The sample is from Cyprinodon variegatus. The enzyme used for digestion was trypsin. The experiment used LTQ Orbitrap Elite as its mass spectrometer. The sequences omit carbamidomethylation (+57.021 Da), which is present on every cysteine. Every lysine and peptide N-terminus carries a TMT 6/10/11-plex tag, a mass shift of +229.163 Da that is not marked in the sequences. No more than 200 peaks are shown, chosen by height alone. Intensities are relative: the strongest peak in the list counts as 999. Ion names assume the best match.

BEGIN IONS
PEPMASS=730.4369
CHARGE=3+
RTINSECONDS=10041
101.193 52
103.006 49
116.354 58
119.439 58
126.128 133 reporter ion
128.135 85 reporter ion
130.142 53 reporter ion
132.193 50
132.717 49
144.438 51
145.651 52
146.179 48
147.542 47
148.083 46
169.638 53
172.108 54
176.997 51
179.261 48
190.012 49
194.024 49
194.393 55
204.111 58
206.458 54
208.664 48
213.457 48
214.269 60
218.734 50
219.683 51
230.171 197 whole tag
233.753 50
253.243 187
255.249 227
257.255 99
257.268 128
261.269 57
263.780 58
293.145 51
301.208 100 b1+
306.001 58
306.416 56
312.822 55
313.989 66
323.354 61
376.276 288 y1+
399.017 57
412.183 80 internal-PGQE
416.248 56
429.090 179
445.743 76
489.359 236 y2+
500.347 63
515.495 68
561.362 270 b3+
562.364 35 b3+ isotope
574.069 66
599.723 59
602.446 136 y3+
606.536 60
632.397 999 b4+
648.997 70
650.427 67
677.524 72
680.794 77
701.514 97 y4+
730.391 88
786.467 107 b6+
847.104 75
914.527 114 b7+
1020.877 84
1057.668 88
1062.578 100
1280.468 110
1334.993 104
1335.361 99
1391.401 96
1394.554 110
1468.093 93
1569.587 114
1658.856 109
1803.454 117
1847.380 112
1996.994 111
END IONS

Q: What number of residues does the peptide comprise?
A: 17 residues in total.

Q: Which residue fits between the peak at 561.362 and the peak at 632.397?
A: gap=71.035; residue=alanine (A); residue mass=71.037

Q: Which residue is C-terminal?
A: Lysine (K).

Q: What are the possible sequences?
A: AFLAPGQESSSLAVLLK, probability 0.99

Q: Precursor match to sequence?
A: A theoretical m/z of 730.4364 puts the error at +0.7 ppm.

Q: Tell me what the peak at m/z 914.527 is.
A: The ion b7+ gives the peak at m/z 914.527; it corresponds to the first 7 residues (AFLAPGQ), charge 1+.

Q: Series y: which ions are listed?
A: y1, y2, y3 and y4.

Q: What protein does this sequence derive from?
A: Dynactin subunit 1 (A0A3Q2CP40), residues 729 to 745; the same sequence is also encoded elsewhere (other genes: 2).